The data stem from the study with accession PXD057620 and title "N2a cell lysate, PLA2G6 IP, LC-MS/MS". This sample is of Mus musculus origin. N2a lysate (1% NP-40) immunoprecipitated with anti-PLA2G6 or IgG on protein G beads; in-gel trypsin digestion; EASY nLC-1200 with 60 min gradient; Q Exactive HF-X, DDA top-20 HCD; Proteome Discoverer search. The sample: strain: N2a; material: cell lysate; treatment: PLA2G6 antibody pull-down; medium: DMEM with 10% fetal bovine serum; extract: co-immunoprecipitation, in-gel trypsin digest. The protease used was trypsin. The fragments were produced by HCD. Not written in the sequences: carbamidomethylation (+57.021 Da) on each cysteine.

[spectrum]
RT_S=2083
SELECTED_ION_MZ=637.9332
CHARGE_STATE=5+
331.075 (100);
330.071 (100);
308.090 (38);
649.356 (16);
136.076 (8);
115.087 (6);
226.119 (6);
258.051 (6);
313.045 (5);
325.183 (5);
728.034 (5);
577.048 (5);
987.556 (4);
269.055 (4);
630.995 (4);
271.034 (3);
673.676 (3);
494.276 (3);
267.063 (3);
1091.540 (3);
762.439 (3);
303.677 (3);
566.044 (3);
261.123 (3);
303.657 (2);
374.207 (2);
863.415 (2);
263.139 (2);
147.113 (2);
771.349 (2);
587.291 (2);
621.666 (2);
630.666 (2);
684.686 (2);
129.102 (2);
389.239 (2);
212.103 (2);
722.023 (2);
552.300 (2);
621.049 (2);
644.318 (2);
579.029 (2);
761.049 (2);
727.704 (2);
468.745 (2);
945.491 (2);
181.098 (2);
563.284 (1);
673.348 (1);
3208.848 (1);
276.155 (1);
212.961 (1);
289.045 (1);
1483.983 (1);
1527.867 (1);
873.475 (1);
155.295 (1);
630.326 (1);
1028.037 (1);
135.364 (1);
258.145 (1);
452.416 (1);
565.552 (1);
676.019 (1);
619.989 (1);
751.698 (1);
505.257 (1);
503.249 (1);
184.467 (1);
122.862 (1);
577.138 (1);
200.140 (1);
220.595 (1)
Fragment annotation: y1 at 147.11, y2 at 276.16, y3 at 389.24, y4 at 552.30, y5 at 649.36, y5^2 at 325.18, y6 at 762.44, y8 at 987.56, y8^2 at 494.28, b2 at 226.12, y1-H2O at 129.10, y2-H2O at 258.15, y7-NH3 at 873.48, b6-NH3 at 587.29, b18-NH3^2 at 945.49, b20-NH3^2 at 1091.54, imm. Y at 136.08
Top hit: QPALGHPGQRPDKEPNLAYEPQLPYIEK
Confidence: probable
Alternative assignments: none found
Monoisotopic mass: 3184.6305 Da | Error: -0.3 ppm | Protein match: Tight junction protein 1 (Tjp1, P39447) | Species: Mus musculus | Order taken from the database: Q1-P2, A3-E20, P21-Q22